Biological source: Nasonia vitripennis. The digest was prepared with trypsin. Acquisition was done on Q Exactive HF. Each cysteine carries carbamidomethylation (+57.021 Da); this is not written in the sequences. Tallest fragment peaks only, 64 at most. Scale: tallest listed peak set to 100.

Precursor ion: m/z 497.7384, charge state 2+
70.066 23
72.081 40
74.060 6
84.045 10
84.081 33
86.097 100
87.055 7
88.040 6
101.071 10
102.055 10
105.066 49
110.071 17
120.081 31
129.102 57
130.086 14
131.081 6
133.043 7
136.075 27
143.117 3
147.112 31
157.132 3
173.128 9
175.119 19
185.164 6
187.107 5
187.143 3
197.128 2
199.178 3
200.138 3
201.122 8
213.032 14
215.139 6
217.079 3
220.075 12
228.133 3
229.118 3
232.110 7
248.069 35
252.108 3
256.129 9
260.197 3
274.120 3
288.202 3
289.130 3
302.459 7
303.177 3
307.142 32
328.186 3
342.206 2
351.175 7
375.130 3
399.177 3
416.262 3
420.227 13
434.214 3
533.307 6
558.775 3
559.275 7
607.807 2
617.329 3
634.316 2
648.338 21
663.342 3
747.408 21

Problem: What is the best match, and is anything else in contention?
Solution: SCVDILCK
Certainty: 0.99
Other candidates: none close

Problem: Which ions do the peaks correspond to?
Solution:
72.081	imm. V
84.081	imm. K-17
86.097	imm. L/I
88.040	imm. D
129.102	y1-18
130.086	y1-17
133.043	imm. C(cam)
147.112	y1
201.122	internal DI-28
220.075	a2
229.118	internal DI
248.069	b2
274.120	internal LC
289.130	y2-18
307.142	y2
328.186	internal VDI
375.130	internal CVD
420.227	y3
533.307	y4
648.338	y5
747.408	y6